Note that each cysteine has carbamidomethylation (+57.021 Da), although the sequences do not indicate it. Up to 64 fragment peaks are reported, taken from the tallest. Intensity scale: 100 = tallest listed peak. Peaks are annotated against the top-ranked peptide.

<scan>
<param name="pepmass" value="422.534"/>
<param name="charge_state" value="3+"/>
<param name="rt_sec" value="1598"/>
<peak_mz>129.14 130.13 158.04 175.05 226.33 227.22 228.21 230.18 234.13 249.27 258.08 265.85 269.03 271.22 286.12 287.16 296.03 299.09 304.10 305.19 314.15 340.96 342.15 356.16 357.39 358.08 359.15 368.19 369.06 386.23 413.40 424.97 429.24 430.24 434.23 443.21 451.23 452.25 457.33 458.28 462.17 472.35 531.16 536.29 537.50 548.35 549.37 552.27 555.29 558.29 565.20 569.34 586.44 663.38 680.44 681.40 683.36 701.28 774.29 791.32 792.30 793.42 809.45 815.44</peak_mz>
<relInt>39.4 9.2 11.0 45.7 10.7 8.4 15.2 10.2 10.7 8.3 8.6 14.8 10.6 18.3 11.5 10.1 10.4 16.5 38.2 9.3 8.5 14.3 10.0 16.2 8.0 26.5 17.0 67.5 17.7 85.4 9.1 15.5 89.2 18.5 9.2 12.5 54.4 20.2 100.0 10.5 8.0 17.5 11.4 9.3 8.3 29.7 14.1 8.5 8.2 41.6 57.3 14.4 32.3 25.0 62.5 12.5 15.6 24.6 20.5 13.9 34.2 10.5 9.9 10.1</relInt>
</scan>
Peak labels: 129.14 = a1, 158.04 = y1-17, 175.05 = y1, 228.21 = b2, 271.22 = a3, 286.12 = y2-18, 299.09 = b3, 304.10 = y2, 340.96 = y5^2+, 368.19 = b4-18, 369.06 = b4-18 13C, 386.23 = b4, 434.23 = y3-17, 451.23 = y3, 452.25 = y3 13C, 457.33 = b5, 458.28 = b5 13C, 555.29 = y10^2+, 565.20 = y4, 586.44 = b6, 680.44 = y5, 681.40 = y5 13C, 701.28 = b7, 809.45 = y6, 815.44 = b8
Putative peptide: RAASAEDNFER
Estimated probability: 99%
Close rivals: -
PTMs: none
Chemical formula: C51H80N18O20
Calculated mass: 1264.5796 Da
Explained intensity: 56%
Backbone bonds with an ion: 10 of 10
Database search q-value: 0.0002
Organism: Arabidopsis thaliana
Precursor neutral mass: 1264.580 Da
Residues whose order the peaks leave open: none

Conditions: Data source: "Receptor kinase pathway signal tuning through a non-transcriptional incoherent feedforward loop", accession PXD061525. Source organism: Arabidopsis thaliana. Experimental condition: treatment: CLE45 peptide; material: roots; dose: 20 nM; time: 3 h treatment; extract: anti-GFP immunoprecipitate, gel lane 15-250 kDa. The digestion used trypsin. Note that the instrument was Orbitrap Fusion. Fragment masses are of low resolution, good to about 0.5 m/z.